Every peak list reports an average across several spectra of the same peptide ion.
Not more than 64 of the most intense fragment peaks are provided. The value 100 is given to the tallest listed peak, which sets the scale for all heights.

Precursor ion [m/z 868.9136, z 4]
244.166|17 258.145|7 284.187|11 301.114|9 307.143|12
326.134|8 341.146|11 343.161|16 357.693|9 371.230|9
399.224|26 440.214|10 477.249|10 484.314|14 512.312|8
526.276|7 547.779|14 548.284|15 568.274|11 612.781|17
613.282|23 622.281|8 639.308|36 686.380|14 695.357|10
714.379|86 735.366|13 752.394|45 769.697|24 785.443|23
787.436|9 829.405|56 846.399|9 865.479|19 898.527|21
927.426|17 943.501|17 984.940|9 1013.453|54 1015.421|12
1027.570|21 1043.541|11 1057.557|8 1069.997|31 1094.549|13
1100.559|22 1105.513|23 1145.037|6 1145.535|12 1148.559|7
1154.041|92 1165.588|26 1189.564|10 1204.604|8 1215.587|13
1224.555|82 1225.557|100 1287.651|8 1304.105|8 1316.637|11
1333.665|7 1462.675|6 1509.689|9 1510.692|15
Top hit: NPEVQALLN[Deamidated]DAPALGDYLDEESREHFAGLC[Carbamidomethyl]K [99%]
PTMs: deamidation on N9 and carbamidomethylation on C30 | Intensity explained: 38% | Bond coverage: 18 of 30 | Protein: Histidine--tRNA ligase (hisS, P60906) | Protein positions: 212-242 | Taxon: Escherichia coli | Stretches of unproven order: N1-E3, N9-D10, Y17-D19, E20-H25, G28-L29, C30-K31
Ions assigned: y2 at 307.14; y4 at 477.25; y5 at 548.28; y6 at 695.36; y12 at 1462.68; y15^2 at 927.43; y16^2 at 984.94; y17^2 at 1013.45; y18^2 at 1070.00; y19^2 at 1105.51; y20^2 at 1154.04; y20^3 at 769.70; y21^2 at 1189.56; b3 at 341.15; b4 at 440.21; b5 at 568.27; b6 at 639.31; b7 at 752.39; b8 at 865.48; y20-H2O^2 at 1145.04; y20-NH3^2 at 1145.54; b6-NH3 at 622.28; b7-NH3 at 735.37; b11-H2O at 1148.56

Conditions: Sample source (organism): Escherichia coli. Fragmentation: HCD.